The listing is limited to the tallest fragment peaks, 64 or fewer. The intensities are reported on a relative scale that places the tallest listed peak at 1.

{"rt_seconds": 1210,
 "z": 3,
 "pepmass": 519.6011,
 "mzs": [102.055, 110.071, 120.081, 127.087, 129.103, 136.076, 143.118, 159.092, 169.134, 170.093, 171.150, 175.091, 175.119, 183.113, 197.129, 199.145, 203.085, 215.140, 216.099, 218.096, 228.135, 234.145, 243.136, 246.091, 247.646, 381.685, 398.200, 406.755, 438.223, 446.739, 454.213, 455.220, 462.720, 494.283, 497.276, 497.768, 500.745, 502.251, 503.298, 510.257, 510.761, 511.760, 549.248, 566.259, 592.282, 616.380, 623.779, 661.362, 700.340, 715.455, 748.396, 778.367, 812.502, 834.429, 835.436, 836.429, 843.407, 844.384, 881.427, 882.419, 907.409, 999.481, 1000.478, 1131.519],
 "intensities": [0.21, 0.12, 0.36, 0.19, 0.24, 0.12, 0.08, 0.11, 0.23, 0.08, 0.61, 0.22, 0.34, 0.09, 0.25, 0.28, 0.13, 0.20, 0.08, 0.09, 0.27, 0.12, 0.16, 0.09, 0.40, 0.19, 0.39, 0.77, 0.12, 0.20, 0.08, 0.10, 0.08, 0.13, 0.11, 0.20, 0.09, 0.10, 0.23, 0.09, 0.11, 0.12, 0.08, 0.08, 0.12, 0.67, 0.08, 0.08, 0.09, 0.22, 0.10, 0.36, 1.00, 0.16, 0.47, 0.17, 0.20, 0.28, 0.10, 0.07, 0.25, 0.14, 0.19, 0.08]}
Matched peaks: 102.06 immonium E, 110.07 immonium H, 129.10 y1-H2O, 171.15 a2, 175.09 y3²⁺, 199.15 b2, 234.15 y2, 500.75 y10²⁺, 566.26 y11²⁺, 844.38 y8, 1000.48 y10, 1131.52 y11
Peptide: VVINMGVGEATHN[Deamidated]SK, 40%
Neutral mass: 1555.781 Da

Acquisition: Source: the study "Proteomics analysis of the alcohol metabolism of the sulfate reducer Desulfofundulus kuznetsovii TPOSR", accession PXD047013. Source species: Desulfofundulus sp. TPOSR. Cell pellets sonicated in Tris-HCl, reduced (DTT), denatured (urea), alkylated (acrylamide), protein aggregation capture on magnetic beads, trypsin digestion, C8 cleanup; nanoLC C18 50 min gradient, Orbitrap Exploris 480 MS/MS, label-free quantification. Sample conditions: strain: TPOSR (DSM 110707); genome: GCF_011393055.1; material: cells; treatment: lactate (20 mM) as electron donor; time: mid-exponential phase. The proteins had been digested by trypsin. Mass spectrometer: Orbitrap Exploris 480. Fragmentation method: HCD.